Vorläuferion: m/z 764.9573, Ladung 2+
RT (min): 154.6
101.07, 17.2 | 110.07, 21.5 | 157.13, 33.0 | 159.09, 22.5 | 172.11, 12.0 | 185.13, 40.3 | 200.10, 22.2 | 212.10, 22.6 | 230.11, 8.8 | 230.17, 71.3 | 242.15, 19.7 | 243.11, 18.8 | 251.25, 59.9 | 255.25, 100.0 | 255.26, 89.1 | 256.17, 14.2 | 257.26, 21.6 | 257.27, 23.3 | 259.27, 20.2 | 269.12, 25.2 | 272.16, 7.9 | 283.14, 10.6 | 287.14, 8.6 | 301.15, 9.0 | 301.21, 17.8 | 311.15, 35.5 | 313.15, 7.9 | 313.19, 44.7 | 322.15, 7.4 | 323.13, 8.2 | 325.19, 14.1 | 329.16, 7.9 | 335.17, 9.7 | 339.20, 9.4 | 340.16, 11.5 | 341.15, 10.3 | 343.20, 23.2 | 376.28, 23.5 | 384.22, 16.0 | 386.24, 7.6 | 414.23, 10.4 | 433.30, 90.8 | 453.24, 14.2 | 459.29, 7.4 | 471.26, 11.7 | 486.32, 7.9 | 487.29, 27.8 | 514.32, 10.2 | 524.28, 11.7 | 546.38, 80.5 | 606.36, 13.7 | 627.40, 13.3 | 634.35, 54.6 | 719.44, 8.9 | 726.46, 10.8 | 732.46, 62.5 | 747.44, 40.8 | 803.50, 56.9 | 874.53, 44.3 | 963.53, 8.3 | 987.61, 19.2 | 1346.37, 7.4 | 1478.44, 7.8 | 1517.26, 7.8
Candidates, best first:
1. ALQASALAAWLGK[TMT6plex], probability 99%
Formula: C68[13C]4H118N17[15N]O18; Monoisotopic mass: 1527.8976 Da; Error: +1.6 ppm; Explained intensity: 47%; Bonds covered: 10 of 12; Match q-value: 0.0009; Observed mass: 1527.900 Da; Stretches of unproven order: A1-L2, A6-L7
Identified fragments:
ion	m/z
a2	157.13
imm W	159.09
b2	185.13
internal-ASA-H2O	212.10
internal-ASA	230.11
whole tag	230.17
internal-ALA	256.17
internal-QAS-H2O	269.12
internal-SAL	272.16
internal-QAS	287.14
b3	313.19
internal-AAW	329.16
internal-ASAL	343.20
y1	376.28
b4	384.22
y2	433.30
b5-H2O	453.24
b5	471.26
b6-H2O	524.28
y3	546.38
y4	732.46
y5	803.50
y6	874.53

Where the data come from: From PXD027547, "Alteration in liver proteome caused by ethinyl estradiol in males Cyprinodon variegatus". The specimen is from Cyprinodon variegatus. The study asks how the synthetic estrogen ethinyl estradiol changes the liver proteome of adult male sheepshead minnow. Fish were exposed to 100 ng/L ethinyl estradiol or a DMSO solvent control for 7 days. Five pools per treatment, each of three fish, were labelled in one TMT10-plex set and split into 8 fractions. Sample conditions: run type: fraction series; material: liver; sex: male; TMT mix: 5 ethinyl estradiol 100 ng/L pools and 5 solvent control (DMSO) pools; time: 7 days exposure. Digestion of the proteins employed trypsin. Acquisition instrument: LTQ Orbitrap Elite.